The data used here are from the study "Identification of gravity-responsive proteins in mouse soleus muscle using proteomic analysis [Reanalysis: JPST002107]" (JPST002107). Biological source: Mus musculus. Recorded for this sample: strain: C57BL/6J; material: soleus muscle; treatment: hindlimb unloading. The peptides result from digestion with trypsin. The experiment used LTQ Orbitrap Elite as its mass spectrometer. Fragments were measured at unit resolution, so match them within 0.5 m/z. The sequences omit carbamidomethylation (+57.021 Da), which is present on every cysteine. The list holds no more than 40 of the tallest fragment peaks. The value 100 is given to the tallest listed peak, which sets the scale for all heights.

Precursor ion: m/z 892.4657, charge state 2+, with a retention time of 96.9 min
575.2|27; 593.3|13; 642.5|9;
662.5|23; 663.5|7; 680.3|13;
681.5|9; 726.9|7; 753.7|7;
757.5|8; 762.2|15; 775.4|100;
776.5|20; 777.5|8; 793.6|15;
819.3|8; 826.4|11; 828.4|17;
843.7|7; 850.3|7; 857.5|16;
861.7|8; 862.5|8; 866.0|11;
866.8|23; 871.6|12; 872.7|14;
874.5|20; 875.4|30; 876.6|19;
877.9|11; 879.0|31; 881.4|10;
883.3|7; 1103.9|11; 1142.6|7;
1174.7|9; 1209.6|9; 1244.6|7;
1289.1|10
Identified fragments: 828.4 y8; 1142.6 y11; 642.5 b6; 843.7 b8; 1103.9 b10; 1174.7 b11; 1289.1 b12; 726.9 b13 2+
Best candidate: SSLKLLSNLFANYAGAD (0.99)
PTMs: none; Molecular formula: C80H126N20O26; Calculated monoisotopic mass: 1782.9152 Da; Precursor mass error: +0.9 ppm; Share of listed intensity explained: 13%; Backbone bonds with an ion: 7 of 16; Protein's organism: Mus musculus; Neutral mass: 1782.917 Da; Specificity: one end was not made by the enzyme; Order not shown by the fragments: S1-L6, S7-N8, A14-D17